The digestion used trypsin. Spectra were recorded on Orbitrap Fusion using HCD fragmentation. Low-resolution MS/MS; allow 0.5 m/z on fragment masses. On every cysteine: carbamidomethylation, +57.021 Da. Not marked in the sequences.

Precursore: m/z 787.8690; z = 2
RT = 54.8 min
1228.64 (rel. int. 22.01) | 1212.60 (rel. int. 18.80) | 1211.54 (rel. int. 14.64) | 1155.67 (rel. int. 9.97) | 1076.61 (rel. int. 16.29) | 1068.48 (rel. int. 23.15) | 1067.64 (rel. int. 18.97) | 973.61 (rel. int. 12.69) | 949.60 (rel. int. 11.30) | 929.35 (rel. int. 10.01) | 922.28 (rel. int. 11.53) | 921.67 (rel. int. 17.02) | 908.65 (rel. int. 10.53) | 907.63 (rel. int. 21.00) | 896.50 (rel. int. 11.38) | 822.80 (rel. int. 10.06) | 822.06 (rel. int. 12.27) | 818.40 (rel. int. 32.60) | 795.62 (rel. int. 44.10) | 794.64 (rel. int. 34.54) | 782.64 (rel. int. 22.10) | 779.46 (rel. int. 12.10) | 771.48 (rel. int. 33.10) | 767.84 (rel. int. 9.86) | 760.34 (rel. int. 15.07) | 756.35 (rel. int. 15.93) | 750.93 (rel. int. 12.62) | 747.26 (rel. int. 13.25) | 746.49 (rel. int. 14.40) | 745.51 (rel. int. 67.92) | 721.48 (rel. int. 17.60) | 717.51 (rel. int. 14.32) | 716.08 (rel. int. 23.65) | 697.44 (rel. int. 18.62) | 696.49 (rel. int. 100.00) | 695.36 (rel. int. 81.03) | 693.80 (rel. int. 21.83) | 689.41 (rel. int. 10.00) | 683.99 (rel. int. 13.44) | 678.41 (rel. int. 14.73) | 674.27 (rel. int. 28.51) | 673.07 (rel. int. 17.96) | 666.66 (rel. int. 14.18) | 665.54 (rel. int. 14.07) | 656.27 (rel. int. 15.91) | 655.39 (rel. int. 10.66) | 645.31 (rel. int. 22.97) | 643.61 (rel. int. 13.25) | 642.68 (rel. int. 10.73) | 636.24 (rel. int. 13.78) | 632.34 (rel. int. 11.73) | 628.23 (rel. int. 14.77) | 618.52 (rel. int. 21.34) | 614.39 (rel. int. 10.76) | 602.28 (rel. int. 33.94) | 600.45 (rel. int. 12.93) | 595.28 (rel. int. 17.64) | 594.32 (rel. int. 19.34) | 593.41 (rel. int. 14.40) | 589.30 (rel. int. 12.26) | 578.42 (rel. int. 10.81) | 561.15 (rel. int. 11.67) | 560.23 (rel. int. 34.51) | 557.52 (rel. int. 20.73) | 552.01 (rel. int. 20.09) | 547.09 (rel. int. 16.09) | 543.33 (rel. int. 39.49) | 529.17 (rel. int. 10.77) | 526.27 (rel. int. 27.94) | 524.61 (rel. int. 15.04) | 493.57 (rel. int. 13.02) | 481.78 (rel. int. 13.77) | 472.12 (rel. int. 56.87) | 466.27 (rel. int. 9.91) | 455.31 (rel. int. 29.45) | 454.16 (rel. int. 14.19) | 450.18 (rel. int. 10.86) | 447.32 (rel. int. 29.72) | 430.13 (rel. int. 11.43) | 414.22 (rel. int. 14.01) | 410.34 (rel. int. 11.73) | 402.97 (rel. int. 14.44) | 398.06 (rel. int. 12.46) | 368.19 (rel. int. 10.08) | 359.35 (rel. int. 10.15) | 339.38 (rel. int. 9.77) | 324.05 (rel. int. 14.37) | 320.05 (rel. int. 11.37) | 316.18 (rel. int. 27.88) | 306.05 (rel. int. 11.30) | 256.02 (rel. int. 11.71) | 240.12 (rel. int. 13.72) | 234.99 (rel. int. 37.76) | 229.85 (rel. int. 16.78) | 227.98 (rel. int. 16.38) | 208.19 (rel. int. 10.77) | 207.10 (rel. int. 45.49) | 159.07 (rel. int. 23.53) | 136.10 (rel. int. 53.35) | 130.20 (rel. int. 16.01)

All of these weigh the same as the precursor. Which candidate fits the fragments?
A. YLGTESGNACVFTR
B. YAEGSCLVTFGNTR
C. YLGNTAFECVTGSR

Selected: B, YAEGSCLVTFGNTR. b and y ions matched: 1 for A, 10 for B and 3 for C.

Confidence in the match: 0.99
Ion assignments: a2 = 207.10 | b2 = 234.99 | y4 = 447.32 | y5 = 594.32 | y6-NH3 = 678.41 | y6 = 695.36 | y7 = 794.64 | y8 = 907.63 | y8 M+1 = 908.65 | y9 = 1067.64 | y11 = 1211.54